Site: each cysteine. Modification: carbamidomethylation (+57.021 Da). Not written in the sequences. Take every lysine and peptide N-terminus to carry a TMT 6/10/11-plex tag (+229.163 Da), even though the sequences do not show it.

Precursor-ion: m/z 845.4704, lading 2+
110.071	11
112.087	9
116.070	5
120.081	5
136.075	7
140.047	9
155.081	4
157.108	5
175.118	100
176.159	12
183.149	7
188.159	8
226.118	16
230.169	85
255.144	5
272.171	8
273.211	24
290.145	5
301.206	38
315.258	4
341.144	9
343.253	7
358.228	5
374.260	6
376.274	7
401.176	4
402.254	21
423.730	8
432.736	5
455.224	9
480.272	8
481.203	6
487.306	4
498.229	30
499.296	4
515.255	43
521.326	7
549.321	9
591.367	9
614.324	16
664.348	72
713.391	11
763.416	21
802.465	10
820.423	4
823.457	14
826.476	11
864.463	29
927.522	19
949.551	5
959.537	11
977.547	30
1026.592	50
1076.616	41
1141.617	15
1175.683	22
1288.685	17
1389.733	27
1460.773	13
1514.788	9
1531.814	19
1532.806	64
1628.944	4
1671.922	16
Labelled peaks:
  175.118 y(1) +R
  290.145 y(2) +D
  515.255 y(4) +PQ
  614.324 y(5) +V
  713.391 y(6) +V
  826.476 y(7) +L
  927.522 y(8) +T
  1026.592 y(9) +V
  1141.617 y(10) +D
  1288.685 y(11) +F
  1389.733 y(12) +T
  301.206 b(1) +A
  402.254 b(2) +T
  549.321 b(3) +F
  664.348 b(4) +D
  763.416 b(5) +V
  864.463 b(6) +T
  977.547 b(7) +L
  1076.616 b(8) +V
  1175.683 b(9) +V
  157.108 y(1)-H2O
  401.176 y(3)-NH3
  498.229 y(4)-NH3
  959.537 b(7)-H2O
  273.211 a(1)
  374.260 a(2)
  521.326 a(3)
  949.551 a(7)
  226.118 internal-PQ
  341.144 internal-PQD
  112.087 imm(R-NH3)
  120.081 imm(F)
  230.169 whole tag
Putative peptide: ATFDVTLVVPQDR (confidence 99%)
Share of listed intensity explained: 73% | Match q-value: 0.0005 | Taxon: Nematostella vectensis | Stretches of unproven order: P10-Q11

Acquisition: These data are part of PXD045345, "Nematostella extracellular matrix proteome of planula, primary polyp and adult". The sample was taken from Nematostella vectensis. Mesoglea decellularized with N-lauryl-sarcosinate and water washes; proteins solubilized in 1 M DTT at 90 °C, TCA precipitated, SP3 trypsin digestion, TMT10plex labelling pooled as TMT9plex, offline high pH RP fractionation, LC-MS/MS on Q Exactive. Conditions of this sample: material: decellularized mesoglea (extracellular matrix). Digestion was done with trypsin. The mass spectrometer used for acquisition was Q Exactive.